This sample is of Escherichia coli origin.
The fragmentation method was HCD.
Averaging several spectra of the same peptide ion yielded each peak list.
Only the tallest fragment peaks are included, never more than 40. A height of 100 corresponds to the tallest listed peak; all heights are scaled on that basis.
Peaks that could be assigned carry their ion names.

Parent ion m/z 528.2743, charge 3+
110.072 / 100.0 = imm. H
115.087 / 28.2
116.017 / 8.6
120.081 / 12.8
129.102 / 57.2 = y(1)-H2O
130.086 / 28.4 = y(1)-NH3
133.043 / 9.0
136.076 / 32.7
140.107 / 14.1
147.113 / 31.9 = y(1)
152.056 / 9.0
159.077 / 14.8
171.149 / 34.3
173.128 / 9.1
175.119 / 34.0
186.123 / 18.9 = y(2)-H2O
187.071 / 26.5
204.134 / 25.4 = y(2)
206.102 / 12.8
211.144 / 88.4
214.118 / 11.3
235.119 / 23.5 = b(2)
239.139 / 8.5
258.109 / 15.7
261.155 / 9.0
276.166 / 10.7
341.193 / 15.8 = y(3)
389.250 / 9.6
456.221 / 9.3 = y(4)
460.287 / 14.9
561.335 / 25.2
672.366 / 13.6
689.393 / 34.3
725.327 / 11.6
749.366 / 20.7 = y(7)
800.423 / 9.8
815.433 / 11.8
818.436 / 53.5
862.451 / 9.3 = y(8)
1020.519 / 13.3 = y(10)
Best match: PHV[+15.9949]NVGTIGHVDHGK (confidence 0.99)
PTMs: oxidation on V3
Elemental formula: C68H107N23O21
Explained intensity: 38%